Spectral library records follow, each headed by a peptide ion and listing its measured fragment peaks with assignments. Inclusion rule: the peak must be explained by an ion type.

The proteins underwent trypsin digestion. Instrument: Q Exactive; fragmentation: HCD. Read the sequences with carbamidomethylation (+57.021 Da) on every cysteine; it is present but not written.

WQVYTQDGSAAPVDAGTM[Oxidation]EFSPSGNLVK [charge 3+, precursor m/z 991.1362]
1700.843 ... 85 y17-CH4SO
1568.709 ... 80 y15
1382.640 ... 139 y13
1318.651 ... 109 y13-CH4SO
1224.580 ... 113 y11
1207.534 ... 115 b11
1190.492 ... 79 b11-NH3
1189.512 ... 98 b11-H2O
1077.549 ... 327 y10
948.514 ... 409 y9
882.926 ... 180 y17²⁺
874.412 ... 113 y17-NH3²⁺
873.914 ... 93 y17-H2O²⁺
801.447 ... 685 y8
714.414 ... 1000 y7
617.358 ... 94 y6
577.279 ... 71 b4
530.328 ... 83 y5
414.212 ... 338 b3
383.192 ... 211 internal APVD
315.144 ... 534 b2
312.155 ... 486 internal PVD
298.118 ... 228 b2-NH3
277.084 ... 173 internal M[Oxidation]E
249.090 ... 76 internal TM[Oxidation]
246.181 ... 119 y2
228.134 ... 77 internal QV
197.128 ... 103 internal PV
169.133 ... 196 internal PV-CO
159.092 ... 288 imm(W)
147.112 ... 210 y1
130.086 ... 135 y1-NH3
129.102 ... 116 y1-H2O
120.081 ... 120 imm(F)
Confidence: 99%

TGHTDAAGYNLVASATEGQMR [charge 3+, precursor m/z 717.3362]
1101.494 ... 306 b11
1049.503 ... 283 y10
1031.493 ... 60 y10-H2O
988.410 ... 694 b10
950.434 ... 1000 y9
932.420 ... 154 y9-H2O
879.399 ... 563 y8
874.370 ... 258 b9
792.363 ... 254 y7
721.327 ... 409 y6
711.305 ... 359 b8
654.286 ... 187 b7
620.282 ... 134 y5
600.786 ... 62 b12²⁺
583.247 ... 77 b6
565.237 ... 55 b6-H2O
551.251 ... 278 b11²⁺
542.240 ... 56 b11-H2O²⁺
494.710 ... 359 b10²⁺
491.238 ... 368 y4
486.201 ... 96 b10-NH3²⁺
437.690 ... 56 b9²⁺
335.133 ... 84 internal GYN
296.134 ... 70 b3
278.114 ... 111 internal YN
186.087 ... 59 internal GQ
175.118 ... 211 y1
171.112 ... 69 internal VA
159.076 ... 81 b2
136.076 ... 569 imm(Y)
110.072 ... 149 imm(H)
Confidence: 99%

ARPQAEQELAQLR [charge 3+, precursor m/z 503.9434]
910.436 ... 375 b8
882.440 ... 180 a8
857.475 ... 141 y7
840.454 ... 180 y7-NH3
781.392 ... 202 b7
729.426 ... 430 y6
653.330 ... 521 b6
625.338 ... 253 a6
600.380 ... 698 y5
524.293 ... 448 b5
496.296 ... 237 a5
487.299 ... 1000 y4
453.256 ... 326 b4
420.240 ... 116 y7-H2O²⁺
416.260 ... 318 y3
327.172 ... 127 b6²⁺
288.202 ... 156 y2
271.175 ... 159 y2-NH3
228.145 ... 309 b2
211.119 ... 427 b2-NH3
175.119 ... 752 y1
158.092 ... 121 y1-NH3
112.087 ... 166 imm(R-NH3)
Confidence: 99%

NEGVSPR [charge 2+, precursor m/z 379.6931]
515.294 ... 1000 y5
458.273 ... 135 y4
359.201 ... 500 y3
342.177 ... 146 y3-NH3
301.116 ... 126 b3
272.171 ... 404 y2
255.146 ... 282 y2-NH3
244.092 ... 219 b2
226.080 ... 212 b2-H2O
216.097 ... 359 a2
175.119 ... 455 y1
Confidence: 98%